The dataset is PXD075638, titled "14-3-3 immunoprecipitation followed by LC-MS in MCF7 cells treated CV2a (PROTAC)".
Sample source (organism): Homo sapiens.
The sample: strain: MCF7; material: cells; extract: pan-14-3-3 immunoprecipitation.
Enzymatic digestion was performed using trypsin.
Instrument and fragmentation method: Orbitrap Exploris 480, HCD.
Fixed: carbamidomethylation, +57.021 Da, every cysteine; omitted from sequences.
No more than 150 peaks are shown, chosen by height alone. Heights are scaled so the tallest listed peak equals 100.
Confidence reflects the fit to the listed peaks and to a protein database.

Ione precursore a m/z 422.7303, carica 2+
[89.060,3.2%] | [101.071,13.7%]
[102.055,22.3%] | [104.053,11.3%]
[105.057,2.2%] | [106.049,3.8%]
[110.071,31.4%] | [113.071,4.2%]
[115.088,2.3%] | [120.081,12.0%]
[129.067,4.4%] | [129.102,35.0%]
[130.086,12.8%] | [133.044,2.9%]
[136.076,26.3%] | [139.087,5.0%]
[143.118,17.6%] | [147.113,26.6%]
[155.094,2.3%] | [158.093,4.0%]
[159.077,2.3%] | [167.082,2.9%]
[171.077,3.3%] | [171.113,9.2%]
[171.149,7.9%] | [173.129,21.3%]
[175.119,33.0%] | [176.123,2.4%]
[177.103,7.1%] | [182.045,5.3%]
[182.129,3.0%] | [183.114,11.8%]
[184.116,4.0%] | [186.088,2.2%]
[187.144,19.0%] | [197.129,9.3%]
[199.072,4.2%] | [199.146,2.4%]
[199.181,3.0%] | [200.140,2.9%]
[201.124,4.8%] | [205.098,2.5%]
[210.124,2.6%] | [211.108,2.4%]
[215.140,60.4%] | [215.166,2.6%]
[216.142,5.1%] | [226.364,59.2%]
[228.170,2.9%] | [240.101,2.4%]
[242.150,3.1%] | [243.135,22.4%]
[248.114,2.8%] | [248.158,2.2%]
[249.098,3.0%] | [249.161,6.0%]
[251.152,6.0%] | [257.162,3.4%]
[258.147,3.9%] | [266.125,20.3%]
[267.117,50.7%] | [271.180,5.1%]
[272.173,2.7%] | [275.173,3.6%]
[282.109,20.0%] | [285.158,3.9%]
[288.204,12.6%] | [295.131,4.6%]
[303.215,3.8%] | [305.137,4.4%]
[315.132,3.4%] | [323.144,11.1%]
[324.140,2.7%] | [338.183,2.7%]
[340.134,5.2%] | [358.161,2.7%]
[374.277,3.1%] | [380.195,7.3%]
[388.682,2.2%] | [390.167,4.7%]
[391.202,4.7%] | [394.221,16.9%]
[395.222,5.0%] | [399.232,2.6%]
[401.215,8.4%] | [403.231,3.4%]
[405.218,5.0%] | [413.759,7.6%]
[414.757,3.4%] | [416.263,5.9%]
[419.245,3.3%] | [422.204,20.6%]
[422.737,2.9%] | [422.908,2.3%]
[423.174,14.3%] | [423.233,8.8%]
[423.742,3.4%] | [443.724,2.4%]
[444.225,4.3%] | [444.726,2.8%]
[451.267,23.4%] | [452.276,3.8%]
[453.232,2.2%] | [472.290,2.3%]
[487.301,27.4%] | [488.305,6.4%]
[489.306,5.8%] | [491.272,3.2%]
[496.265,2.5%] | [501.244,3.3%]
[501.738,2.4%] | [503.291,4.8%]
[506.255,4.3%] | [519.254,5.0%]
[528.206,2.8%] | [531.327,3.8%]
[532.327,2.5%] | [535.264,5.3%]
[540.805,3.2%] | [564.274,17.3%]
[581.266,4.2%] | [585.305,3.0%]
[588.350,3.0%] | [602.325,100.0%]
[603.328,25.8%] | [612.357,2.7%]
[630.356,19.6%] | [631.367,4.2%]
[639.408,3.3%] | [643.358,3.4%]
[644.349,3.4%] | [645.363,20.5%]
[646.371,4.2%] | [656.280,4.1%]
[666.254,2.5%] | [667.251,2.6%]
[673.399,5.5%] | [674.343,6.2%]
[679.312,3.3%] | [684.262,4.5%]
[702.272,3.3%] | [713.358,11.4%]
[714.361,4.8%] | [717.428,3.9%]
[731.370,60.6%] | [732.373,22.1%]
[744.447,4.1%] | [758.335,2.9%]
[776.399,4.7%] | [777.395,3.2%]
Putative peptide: LEDAQLR (0.99)
Mods: none
Mass error: +1.2 ppm
Backbone bonds with an ion: 6 of 6
Source protein: Protein WWC3 (WWC3, Q9ULE0)
Taxon: Homo sapiens
Observed mass: 843.446 Da
Order not shown by the fragments: none
Peak labels: 101.071 Imm-Q, 102.055 Imm-E, 158.093 y1-NH3, 175.119 y1, 176.123 y1 13C, 215.140 a2, 216.142 a2 13C, 243.135 b2, 271.180 y2-NH3, 288.204 y2, 315.132 internal DAQ, 358.161 b3, 399.232 y3-NH3, 416.263 y3, 487.301 y4, 488.305 y4 13C, 585.305 y5-NH3, 602.325 y5, 603.328 y5 13C, 713.358 y6-H2O, 714.361 y6-H2O 13C, 731.370 y6, 732.373 y6 13C